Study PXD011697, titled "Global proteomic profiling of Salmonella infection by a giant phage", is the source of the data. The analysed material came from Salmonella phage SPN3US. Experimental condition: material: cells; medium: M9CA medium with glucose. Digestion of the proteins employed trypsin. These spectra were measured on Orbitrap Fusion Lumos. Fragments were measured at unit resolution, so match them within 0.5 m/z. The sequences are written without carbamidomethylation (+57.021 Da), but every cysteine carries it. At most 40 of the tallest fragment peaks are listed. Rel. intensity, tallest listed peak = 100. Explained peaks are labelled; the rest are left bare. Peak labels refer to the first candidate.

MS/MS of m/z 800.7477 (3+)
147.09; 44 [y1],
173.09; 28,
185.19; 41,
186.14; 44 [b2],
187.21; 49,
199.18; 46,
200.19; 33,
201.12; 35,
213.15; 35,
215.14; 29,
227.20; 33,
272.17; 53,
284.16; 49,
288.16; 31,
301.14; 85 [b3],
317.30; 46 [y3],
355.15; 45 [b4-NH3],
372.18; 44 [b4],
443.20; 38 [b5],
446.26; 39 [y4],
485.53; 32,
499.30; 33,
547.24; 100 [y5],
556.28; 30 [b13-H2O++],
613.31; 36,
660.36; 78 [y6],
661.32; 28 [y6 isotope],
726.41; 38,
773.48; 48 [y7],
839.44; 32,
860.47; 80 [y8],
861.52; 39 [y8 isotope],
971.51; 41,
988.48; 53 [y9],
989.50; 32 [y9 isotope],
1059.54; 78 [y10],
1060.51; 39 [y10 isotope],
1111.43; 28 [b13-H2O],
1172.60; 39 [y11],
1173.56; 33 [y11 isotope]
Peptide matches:
#1 ANDAAGD(-18.01)GTTTATVLAQSIITEGLK, 30%
#2 ANDAAGDGT(-18.01)TTATVLAQSIITEGLK, 15%
#3 ANDAAGDGTT(-18.01)TATVLAQSIITEGLK, 15%
#4 ANDAAGDGTTTAT(-18.01)VLAQSIITEGLK, 10%
The doubt is over which residue is modified.